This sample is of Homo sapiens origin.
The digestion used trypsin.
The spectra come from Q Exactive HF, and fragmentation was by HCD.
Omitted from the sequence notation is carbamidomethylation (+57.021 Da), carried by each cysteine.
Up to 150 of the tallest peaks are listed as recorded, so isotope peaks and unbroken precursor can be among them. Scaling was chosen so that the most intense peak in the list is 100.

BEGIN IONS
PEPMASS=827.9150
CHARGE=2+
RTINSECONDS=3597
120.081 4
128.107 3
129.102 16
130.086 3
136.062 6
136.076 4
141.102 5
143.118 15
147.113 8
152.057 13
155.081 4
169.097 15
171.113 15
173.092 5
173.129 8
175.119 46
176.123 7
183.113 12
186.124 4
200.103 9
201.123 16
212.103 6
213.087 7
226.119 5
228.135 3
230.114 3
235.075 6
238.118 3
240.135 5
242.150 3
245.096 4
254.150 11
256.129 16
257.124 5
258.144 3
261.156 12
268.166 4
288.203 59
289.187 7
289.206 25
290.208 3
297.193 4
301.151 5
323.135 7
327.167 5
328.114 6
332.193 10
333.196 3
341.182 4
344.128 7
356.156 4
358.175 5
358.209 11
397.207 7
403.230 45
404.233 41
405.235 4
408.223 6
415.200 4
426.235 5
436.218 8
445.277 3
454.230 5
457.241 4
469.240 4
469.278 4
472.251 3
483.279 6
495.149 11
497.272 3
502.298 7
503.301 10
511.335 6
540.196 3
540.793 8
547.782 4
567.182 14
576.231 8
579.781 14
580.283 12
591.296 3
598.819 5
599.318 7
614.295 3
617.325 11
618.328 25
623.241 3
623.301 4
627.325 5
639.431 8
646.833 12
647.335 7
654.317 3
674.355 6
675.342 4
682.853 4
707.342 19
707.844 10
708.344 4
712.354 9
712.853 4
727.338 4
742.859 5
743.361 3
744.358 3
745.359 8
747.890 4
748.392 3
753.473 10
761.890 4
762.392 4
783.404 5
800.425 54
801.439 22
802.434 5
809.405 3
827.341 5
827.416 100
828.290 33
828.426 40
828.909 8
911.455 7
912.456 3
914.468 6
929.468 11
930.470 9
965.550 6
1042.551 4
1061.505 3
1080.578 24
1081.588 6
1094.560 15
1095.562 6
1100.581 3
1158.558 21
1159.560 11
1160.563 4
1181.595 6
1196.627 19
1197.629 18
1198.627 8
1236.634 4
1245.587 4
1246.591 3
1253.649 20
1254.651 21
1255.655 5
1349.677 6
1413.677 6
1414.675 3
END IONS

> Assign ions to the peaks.
147.113: y1, 261.156: y2, 358.209: y3, 472.251: y4, 744.358: y7, 914.468: y9, 1061.505: y10, 1158.558: y11, 579.781: y11²⁺, 1245.587: y12, 623.301: y12²⁺, 1413.677: y14, 707.342: y14²⁺, 742.859: y15²⁺, 171.113: b2, 242.150: b3, 497.272: b6, 129.102: y1-H2O, 130.086: y1-NH3, 341.182: y3-NH3, 727.338: y7-NH3, 1094.560: y11-CH4SO, 547.782: y11-CH4SO²⁺, 1181.595: y12-CH4SO, 591.296: y12-CH4SO²⁺, 614.295: y12-H2O²⁺, 1349.677: y14-CH4SO, 675.342: y14-CH4SO²⁺, 143.118: a2, 469.278: a6, 580.283: y11²⁺ M+1, 707.844: y14²⁺ M+1, 708.344: y14²⁺ M+2, 743.361: y15²⁺ M+1, 1095.562: y11-CH4SO M+1, 1159.560: y11 M+1, 1160.563: y11 M+2, 1246.591: y12 M+1, 1414.675: y14 M+1

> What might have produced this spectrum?
GIAPASPM(+15.99)LGNASNPNK
Confidence in the match: 0.99
Other possibilities: none
Another precursor seems to contribute: VTAQGPGLEPSGNIANK (2+, m/z 826.93): 201.123: b2, 332.193: y3, 445.277: y4, 457.241: b5, 800.425: y8, 929.468: y9, 1042.551: y10, 1196.627: y12, 1253.649: y13